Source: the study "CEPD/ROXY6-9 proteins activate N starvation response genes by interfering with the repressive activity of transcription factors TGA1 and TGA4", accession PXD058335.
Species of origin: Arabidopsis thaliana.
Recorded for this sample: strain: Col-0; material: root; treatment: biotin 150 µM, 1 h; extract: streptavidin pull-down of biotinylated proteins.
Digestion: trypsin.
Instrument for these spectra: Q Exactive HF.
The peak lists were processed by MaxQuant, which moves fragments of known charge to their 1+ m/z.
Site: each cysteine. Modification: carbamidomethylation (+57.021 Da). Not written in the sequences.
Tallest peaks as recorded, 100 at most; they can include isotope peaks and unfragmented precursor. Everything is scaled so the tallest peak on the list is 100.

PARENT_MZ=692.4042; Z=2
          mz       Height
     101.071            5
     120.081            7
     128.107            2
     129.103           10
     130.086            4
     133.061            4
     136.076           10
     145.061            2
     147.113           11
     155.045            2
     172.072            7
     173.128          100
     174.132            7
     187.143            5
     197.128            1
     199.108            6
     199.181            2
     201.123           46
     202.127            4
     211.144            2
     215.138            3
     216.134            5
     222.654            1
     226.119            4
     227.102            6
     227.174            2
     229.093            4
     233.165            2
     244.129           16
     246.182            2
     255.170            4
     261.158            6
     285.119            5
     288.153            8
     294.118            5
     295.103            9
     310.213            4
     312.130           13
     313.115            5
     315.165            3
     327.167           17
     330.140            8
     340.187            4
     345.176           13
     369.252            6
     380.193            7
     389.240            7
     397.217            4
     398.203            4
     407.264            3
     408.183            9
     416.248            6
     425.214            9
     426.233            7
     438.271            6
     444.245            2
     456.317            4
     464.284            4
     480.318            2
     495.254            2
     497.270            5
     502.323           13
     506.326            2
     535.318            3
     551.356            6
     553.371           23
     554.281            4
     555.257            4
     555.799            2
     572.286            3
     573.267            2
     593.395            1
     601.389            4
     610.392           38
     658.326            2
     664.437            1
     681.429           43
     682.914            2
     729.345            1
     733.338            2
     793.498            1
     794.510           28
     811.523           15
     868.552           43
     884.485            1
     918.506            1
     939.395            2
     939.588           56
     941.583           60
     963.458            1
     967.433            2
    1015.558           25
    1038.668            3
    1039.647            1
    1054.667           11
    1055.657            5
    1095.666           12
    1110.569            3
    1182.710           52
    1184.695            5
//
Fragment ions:
147.113 y1 +K
246.182 y2 +V
456.317 y4 +PL
553.371 y5 +P
610.392 y6 +G
681.429 y7 +A
794.510 y8 +L
941.583 y9 +F
1054.667 y10 +I
172.072 b2 +GN
229.093 b3 +G
330.140 b4 +T
129.103 y1-H2O
130.086 y1-NH3
155.045 b2-NH3
312.130 b4-H2O
313.115 b4-NH3
425.214 b5-H2O
572.286 b6-H2O
573.267 b6-NH3
226.119 int AGP
310.213 int PLV
407.264 int PPLV
120.081 imm F
Candidates, best first: {"GNGTIFLAGPPLVK": 0.99}
PTMs: none
Chemical formula: C65H106N16O17
Mass error: +1.2 ppm
Order taken from the database: G1-N2, P11-L12